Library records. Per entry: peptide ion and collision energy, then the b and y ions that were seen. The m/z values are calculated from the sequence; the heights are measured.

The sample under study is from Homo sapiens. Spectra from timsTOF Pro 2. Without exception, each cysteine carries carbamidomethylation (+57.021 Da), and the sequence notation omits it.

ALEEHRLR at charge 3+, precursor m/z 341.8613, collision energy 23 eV
<peaks>
288.203 = 57 "y2"
291.185 = 61 "y4++"
355.706 = 100 "y5++"
420.228 = 81 "y6++"
444.304 = 35 "y3"
476.770 = 99 "y7++"
581.363 = 39 "y4"
710.406 = 38 "y5"
</peaks>

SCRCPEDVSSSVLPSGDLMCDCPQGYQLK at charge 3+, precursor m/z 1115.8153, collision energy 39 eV
<peaks>
388.255 = 30 "y3"
404.171 = 29 "b3"
497.245 = 44 "y8++"
502.700 = 26 "b8++"
546.216 = 39 "b9++"
551.319 = 25 "y4"
564.202 = 40 "b4"
589.732 = 55 "b10++"
608.340 = 47 "y5"
633.248 = 38 "b11++"
634.774 = 37 "y10++"
682.782 = 46 "b12++"
700.294 = 50 "y11++"
739.324 = 58 "b13++"
787.851 = 40 "b14++"
790.297 = 18 "b6"
814.349 = 48 "y13++"
831.367 = 25 "b15++"
833.452 = 35 "y7"
842.860 = 10 "y14++"
859.877 = 46 "b16++"
905.324 = 31 "b7"
917.391 = 37 "b17++"
934.902 = 100 "y16++"
973.933 = 17 "b18++"
991.444 = 81 "y17++"
993.482 = 82 "y8"
1004.392 = 28 "b8"
1039.453 = 25 "b19++"
1040.979 = 34 "y18++"
1084.495 = 32 "y19++"
1091.424 = 23 "b9"
1108.509 = 24 "y9"
1119.468 = 23 "b20++"
1128.011 = 31 "y20++"
1171.527 = 15 "y21++"
1176.982 = 24 "b21++"
1178.457 = 31 "b10"
1256.997 = 20 "b22++"
1265.489 = 12 "b11"
1268.540 = 53 "y10"
1278.574 = 24 "y23++"
1364.557 = 16 "b12"
1369.553 = 14 "b24++"
1477.641 = 15 "b13"
1479.595 = 27 "b26++"
1627.691 = 39 "y13"
1629.703 = 20 "y28++"
</peaks>

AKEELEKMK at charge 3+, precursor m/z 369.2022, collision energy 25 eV
<peaks>
278.153 = 48 "y2"
406.248 = 100 "y3"
458.225 = 63 "b4"
517.781 = 76 "y8++"
535.291 = 92 "y4"
571.309 = 47 "b5"
648.375 = 56 "y5"
777.417 = 32 "y6"
906.460 = 40 "y7"
</peaks>

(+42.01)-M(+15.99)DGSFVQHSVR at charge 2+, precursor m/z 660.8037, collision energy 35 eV
<peaks>
305.080 = 26 "b2"
362.102 = 29 "b3"
449.134 = 58 "b4"
498.278 = 100 "y4"
596.202 = 25 "b5"
626.337 = 72 "y5"
695.271 = 35 "b6"
725.405 = 49 "y6"
872.474 = 19 "y7"
959.506 = 44 "y8"
1016.527 = 17 "y9"
1131.554 = 15 "y10"
</peaks>

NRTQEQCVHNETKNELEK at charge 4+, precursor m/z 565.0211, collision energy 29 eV
<peaks>
372.199 = 100 "b3"
459.198 = 29 "b7++"
500.258 = 42 "b4"
577.262 = 85 "b9++"
629.300 = 7 "b5"
632.325 = 36 "y5"
749.329 = 42 "b12++"
750.859 = 7 "y12++"
757.359 = 19 "b6"
861.468 = 25 "y7"
917.389 = 37 "b7"
1016.458 = 44 "b8"
1104.553 = 32 "y9"
1153.517 = 7 "b9"
</peaks>